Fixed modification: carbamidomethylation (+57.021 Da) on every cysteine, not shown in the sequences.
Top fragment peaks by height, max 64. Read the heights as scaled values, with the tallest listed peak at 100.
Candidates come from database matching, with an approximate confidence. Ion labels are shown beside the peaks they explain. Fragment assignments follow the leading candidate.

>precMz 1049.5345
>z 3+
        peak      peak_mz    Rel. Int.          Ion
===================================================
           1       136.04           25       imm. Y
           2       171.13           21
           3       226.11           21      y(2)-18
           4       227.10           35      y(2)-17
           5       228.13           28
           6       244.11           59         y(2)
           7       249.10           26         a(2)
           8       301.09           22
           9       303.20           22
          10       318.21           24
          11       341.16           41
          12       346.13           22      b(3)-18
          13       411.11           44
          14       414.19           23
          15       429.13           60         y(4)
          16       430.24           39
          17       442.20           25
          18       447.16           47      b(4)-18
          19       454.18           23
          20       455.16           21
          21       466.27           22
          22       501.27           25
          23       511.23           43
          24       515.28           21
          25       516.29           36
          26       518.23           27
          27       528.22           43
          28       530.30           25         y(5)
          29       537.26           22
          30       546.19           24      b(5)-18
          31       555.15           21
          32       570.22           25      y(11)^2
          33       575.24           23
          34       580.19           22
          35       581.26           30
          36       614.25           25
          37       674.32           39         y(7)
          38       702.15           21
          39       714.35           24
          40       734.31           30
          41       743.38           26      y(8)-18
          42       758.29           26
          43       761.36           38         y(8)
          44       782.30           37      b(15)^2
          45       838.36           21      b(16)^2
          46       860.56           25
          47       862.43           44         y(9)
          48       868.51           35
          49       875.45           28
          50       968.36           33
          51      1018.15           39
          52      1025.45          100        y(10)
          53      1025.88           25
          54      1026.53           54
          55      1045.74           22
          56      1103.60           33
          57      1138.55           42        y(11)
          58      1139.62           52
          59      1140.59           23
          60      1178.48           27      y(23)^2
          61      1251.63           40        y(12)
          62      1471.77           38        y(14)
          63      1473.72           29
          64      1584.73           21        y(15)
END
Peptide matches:
1) EFSTVNLSSGVTPENLGYIIYTSGSTGKPK (prob. 90%)
Molecular formula: C140H220N34O48; Explained intensity: 41%; Backbone bonds with an ion: 12 of 29; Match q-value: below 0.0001; Source protein: Amino acid adenylation domain (Tery_2968, Q110E8); Position in protein: 594-623; Taxon: Trichodesmium erythraeum

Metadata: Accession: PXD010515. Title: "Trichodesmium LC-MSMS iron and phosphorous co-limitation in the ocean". Organism(s): Trichodesmium erythraeum IMS101. Sample conditions: strain: IMS101. The proteins underwent trypsin digestion. Note that the instrument was Orbitrap Fusion. Low-resolution MS/MS; allow 0.5 m/z on fragment masses.